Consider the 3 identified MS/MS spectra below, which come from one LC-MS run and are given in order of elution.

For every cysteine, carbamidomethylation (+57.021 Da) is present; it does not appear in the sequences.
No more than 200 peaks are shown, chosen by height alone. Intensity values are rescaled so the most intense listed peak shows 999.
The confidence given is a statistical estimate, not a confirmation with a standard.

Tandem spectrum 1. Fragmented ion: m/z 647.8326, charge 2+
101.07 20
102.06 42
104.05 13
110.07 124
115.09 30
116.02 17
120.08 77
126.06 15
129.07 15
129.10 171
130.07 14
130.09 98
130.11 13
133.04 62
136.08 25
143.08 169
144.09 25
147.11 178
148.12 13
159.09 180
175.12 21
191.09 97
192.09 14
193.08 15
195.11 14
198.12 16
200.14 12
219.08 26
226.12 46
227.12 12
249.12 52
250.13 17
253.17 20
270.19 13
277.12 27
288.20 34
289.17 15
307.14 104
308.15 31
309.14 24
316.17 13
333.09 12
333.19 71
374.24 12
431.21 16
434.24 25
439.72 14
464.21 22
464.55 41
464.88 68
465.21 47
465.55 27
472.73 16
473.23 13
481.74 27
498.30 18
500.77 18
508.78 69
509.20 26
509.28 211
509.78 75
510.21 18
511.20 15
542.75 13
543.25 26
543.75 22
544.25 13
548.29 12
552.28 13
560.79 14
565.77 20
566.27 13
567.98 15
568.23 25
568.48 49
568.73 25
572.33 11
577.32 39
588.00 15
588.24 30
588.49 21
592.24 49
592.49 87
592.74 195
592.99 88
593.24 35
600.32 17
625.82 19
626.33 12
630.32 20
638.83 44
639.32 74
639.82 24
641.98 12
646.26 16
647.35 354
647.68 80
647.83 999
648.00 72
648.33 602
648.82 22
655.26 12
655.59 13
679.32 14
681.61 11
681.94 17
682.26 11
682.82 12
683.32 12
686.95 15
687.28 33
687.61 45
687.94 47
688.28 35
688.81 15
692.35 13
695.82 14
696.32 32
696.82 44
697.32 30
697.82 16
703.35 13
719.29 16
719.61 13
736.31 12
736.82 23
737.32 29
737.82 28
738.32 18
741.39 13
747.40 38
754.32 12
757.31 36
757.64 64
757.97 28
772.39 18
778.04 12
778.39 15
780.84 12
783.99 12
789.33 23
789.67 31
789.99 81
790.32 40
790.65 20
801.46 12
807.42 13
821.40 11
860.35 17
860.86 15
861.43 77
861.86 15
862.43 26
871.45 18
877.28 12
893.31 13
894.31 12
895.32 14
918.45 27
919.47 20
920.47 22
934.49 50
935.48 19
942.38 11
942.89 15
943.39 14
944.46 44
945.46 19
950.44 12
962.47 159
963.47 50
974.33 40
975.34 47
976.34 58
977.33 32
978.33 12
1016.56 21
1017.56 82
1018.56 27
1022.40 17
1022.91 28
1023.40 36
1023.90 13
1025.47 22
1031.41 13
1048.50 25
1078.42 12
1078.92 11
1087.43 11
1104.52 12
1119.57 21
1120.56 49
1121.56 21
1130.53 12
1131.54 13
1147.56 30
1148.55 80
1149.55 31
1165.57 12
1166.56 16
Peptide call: LRDNTFNTWK (confident)
Mods: none
Molecular formula: C58H87N17O17
Precursor mass error: +3.1 ppm
Matched intensity: 39%
Fragment annotation:
147.11: y1
333.19: y2
434.24: y3
548.29: y4
1025.47: y8
270.19: b2
861.43: b7
431.21: b7(2+)
962.47: b8
481.74: b8(2+)
1148.55: b9
129.10: y1-H2O
130.09: y1-NH3
316.17: y2-NH3
778.39: y6-H2O
253.17: b2-NH3
944.46: b8-H2O
472.73: b8-H2O(2+)
1120.56: a9
638.83: parent-H2O(2+)
639.32: parent-NH3(2+)
647.83: parent(2+)
464.21: TFNT internal
120.08: Imm-F
159.09: Imm-W
130.11: y1-H2O M+1
148.12: y1 M+1
473.23: b8-H2O(2+) M+1
639.82: parent-NH3(2+) M+1
648.33: parent(2+) M+1
862.43: b7 M+1
945.46: b8-H2O M+1
963.47: b8 M+1
1121.56: a9 M+1
1149.55: b9 M+1

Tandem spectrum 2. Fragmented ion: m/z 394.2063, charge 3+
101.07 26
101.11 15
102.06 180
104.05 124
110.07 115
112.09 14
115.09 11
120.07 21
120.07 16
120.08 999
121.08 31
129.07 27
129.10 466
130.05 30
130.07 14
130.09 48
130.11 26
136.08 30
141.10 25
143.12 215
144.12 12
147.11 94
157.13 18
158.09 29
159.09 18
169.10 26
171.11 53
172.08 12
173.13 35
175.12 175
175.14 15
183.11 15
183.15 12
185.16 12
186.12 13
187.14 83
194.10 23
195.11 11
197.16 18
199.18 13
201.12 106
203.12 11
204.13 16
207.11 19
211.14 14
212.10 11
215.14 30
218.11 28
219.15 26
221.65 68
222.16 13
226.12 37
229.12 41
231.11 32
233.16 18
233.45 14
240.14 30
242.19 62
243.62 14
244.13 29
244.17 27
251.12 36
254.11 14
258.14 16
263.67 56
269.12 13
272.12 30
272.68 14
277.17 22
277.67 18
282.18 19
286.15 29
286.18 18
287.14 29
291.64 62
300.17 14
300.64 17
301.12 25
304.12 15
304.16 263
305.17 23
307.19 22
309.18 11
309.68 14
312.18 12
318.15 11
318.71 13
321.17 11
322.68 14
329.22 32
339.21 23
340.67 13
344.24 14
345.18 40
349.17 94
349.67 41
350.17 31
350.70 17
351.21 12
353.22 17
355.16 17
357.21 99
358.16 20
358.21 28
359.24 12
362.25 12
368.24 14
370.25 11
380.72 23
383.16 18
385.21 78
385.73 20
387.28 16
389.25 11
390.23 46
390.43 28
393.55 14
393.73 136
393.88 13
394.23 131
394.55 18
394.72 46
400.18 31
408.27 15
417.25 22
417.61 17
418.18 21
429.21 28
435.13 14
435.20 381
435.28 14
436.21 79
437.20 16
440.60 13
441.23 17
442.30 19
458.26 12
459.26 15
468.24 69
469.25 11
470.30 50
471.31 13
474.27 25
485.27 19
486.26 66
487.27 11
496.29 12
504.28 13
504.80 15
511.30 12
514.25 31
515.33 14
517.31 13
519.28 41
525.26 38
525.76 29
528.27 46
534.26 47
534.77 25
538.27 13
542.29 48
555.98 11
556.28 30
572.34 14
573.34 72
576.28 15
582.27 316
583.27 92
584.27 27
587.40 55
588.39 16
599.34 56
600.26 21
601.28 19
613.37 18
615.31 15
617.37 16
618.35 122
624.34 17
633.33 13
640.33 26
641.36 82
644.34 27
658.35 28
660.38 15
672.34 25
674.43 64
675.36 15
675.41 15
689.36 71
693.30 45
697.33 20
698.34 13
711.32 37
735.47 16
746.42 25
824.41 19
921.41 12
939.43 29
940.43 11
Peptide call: LKDIEFMER (confident)
Mods: none
Molecular formula: C52H85N13O16S
Precursor mass error: +1.1 ppm
Matched intensity: 45%
Fragment annotation:
175.12: y1
304.16: y2
435.20: y3
218.11: y3(2+)
582.27: y4
291.64: y4(2+)
711.32: y5
939.43: y7
534.26: y8(2+)
242.19: b2
357.21: b3
470.30: b4
599.34: b5
300.17: b5(2+)
746.42: b6
158.09: y1-NH3
286.15: y2-H2O
287.14: y2-NH3
418.18: y3-NH3
693.30: y5-H2O
921.41: y7-H2O
525.26: y8-H2O(2+)
339.21: b3-H2O
329.22: a3
442.30: a4
201.12: DI-CO internal
229.12: DI internal
244.13: KD internal
358.16: DIE internal
486.26: KDIE internal
101.11: Imm-K
102.06: Imm-E
104.05: Imm-M
112.09: Imm-R-NH3
120.08: Imm-F
121.08: Imm-F M+1
305.17: y2 M+1
358.21: b3 M+1
436.21: y3 M+1
525.76: y8-H2O(2+) M+1
534.77: y8(2+) M+1
583.27: y4 M+1
584.27: y4 M+2
940.43: y7 M+1

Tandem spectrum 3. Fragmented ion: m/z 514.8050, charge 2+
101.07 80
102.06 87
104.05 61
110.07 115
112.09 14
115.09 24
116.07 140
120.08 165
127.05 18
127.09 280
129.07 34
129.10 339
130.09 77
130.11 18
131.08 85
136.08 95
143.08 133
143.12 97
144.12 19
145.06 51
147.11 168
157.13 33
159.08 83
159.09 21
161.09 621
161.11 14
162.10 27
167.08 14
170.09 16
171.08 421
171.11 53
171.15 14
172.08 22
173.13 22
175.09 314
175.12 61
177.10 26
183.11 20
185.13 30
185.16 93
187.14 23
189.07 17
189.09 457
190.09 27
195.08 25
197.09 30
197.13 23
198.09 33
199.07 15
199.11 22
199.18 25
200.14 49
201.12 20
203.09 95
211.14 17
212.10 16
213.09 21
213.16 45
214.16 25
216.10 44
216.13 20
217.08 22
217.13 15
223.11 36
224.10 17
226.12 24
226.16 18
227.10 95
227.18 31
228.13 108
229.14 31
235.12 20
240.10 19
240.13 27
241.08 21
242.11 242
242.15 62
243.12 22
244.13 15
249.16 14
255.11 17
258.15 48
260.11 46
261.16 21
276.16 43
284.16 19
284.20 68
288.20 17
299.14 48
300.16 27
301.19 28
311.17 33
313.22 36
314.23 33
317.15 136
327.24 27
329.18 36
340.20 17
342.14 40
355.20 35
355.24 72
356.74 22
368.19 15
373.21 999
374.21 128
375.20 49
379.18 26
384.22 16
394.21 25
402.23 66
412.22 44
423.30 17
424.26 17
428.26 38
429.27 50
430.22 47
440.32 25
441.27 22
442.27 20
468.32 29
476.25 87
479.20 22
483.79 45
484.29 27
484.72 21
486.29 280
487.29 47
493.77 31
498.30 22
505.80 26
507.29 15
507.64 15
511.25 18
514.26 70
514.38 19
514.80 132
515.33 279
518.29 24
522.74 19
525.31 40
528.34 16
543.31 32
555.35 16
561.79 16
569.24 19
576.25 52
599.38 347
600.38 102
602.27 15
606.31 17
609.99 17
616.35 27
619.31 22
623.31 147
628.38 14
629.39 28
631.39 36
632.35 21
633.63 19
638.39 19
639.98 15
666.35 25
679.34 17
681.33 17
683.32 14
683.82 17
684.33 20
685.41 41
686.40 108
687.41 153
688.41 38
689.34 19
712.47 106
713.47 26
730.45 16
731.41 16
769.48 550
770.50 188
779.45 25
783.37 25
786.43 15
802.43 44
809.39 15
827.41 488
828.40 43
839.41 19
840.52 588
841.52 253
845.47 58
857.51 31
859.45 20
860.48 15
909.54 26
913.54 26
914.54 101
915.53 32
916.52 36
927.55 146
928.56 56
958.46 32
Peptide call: TSAGILLPEK (confident)
Mods: none
Molecular formula: C46H81N11O15
Precursor mass error: +4.0 ppm
Matched intensity: 54%
Fragment annotation:
147.11: y1
373.21: y3
486.29: y4
599.38: y5
712.47: y6
356.74: y6(2+)
769.48: y7
840.52: y8
927.55: y9
189.09: b2
317.15: b4
543.31: b6
129.10: y1-H2O
130.09: y1-NH3
258.15: y2-H2O
355.20: y3-H2O
909.54: y9-H2O
171.08: b2-H2O
242.11: b3-H2O
299.14: b4-H2O
412.22: b5-H2O
525.31: b6-H2O
638.39: b7-H2O
161.09: a2
505.80: parent-H2O(2+)
514.80: parent(2+)
101.07: AG-CO internal
129.07: AG internal
131.08: SA-CO internal
143.12: GI-CO internal
159.08: SA internal
171.11: GI internal
198.09: SAG-H2O internal
199.11: PE-CO internal
199.18: IL-CO internal
211.14: LP internal
216.10: SAG internal
227.10: PE internal
227.18: IL internal
242.15: AGI internal
284.20: GIL internal
329.18: SAGI internal
102.06: Imm-E
130.11: y1-H2O M+1
144.12: GI-CO internal M+1
162.10: a2 M+1
172.08: b2-H2O M+1
190.09: b2 M+1
243.12: b3-H2O M+1
374.21: y3 M+1
487.29: y4 M+1
600.38: y5 M+1
713.47: y6 M+1
841.52: y8 M+1
928.56: y9 M+1
Likely co-fragmented peptide: AMGFFTGGNK, charge 2, m/z 515.25; its peaks: b2 203.09, b3 260.11, y2 261.16, y4 375.20, y5 476.25, y6 623.31, y8 827.41

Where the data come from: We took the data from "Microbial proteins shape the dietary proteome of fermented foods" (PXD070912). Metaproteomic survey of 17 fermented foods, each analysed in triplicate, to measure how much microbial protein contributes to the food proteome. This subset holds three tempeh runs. Sample details: material: tempeh; extract: SDS lysate, S-Trap tryptic peptides. Digest: trypsin. Setup: Orbitrap Exploris 480, HCD.